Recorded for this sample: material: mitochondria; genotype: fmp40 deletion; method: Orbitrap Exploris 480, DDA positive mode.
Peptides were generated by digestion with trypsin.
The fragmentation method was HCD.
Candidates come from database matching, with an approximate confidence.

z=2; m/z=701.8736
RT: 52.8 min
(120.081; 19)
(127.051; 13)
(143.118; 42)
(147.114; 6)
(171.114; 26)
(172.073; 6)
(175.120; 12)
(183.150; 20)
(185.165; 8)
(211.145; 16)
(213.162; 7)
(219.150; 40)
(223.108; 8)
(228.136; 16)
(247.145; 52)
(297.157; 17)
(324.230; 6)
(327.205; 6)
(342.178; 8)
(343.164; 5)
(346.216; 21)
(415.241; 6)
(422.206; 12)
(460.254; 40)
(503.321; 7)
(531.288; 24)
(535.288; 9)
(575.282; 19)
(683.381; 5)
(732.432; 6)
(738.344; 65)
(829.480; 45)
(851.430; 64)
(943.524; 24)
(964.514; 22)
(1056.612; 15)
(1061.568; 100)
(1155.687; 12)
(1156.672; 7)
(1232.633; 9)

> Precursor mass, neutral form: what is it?
Applying (m/z − 1.00728) × 2 yields 1401.733 Da.

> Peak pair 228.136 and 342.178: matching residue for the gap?
The step is 114.042; asparagine (N) has residue mass 114.043 and matches it.

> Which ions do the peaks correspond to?
a2+ at 143.118, b2+ at 171.114, internal GN at 172.073, y1+ at 175.120, internal PL-CO at 183.150, internal PL at 211.145, b3+ at 228.136, internal PLL at 324.230, b4+ at 342.178, b5-NH3+ at 422.206, y4+ at 460.254, y9++ at 531.288, b6-NH3+ at 535.288, y5+ at 575.282, y6+ at 738.344, y7+ at 851.430, y8+ at 964.514, y9+ at 1061.568, y11+ at 1232.633

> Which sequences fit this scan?
GLGNPLLYDGVER [99%]
Apparently also in the isolation window: FVVLNPTQSGLVK [z=2] - y1+ at 147.114, b2+ at 247.145, b3+ at 346.216, y5+ at 503.321, y7+ at 732.432, y8+ at 829.480, y9+ at 943.524, y10+ at 1056.612